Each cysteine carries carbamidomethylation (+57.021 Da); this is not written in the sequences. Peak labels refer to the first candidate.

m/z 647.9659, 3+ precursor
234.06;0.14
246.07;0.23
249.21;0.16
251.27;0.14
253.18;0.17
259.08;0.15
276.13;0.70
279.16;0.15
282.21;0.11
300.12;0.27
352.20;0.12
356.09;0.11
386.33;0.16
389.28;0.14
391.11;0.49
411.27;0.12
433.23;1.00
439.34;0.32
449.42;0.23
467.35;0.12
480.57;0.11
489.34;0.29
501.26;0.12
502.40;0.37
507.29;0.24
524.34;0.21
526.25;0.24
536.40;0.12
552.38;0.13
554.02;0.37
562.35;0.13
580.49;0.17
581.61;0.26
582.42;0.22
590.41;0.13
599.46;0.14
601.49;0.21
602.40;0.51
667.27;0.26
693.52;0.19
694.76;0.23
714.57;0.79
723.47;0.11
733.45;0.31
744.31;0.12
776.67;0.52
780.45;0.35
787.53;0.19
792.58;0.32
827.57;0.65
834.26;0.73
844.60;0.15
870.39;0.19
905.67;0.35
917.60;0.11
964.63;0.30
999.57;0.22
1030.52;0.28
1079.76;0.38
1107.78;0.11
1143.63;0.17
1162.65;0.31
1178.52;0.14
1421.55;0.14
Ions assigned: 489.34 y4, 602.40 y5 +L, 733.45 y6 +M, 870.39 y7 +H, 999.57 y8 +E, 1162.65 y9 +Y, 776.67 y12++ +YLL, 834.26 y13++ +D, 276.13 b2 +DC, 391.11 b3 +D, 667.27 b5 +YL, 780.45 b6 +L, 526.25 a4
Best candidate: DCDYLLYEHMLNEVK
Chance of being right: 99%
Modified residues: only the fixed ones; Molecular formula: C85H128N20O28S2; Calculated monoisotopic mass: 1940.8648 Da; Share of listed intensity explained: 31%; Cleavages seen: 9 of 14; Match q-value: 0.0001; Precursor neutral mass: 1940.876 Da; Order not shown by the fragments: D1-C2, Y4-L5, N12-K15

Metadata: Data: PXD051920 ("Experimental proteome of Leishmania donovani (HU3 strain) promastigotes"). This one is from Leishmania donovani. Experimental condition: strain: HU3; material: promastigote cells; time: mid-logarithmic growth phase; medium: RPMI with 10% fetal bovine serum and hemin. The digesting enzyme was trypsin. Spectra from LTQ Orbitrap Velos. The fragment scans are low resolution (about ±0.5 m/z).